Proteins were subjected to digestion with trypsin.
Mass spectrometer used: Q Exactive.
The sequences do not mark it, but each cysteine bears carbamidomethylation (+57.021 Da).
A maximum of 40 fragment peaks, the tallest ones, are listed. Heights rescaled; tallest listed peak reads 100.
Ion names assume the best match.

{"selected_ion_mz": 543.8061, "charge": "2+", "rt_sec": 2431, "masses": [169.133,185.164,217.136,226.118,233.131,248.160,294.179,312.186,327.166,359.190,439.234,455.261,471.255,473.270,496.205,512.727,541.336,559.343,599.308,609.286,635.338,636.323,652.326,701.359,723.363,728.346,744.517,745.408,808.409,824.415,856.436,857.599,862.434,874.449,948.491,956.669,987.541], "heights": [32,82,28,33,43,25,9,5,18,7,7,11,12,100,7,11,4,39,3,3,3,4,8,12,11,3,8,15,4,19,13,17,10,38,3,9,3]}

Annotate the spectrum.
185.164 → a2+
248.160 → y2+
541.336 → y5-H2O+
559.343 → y5+
745.408 → y7+
856.436 → y8-H2O+
874.449 → y8+
987.541 → y9+

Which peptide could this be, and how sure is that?
VIEGEPTITK
Chance of being right: 99%
Next best: none

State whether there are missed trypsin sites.
No.

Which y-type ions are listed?
y2, y5, y7, y8 and y9.

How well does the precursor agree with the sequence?
The deviation from the calculated m/z of 543.8057 is +0.7 ppm.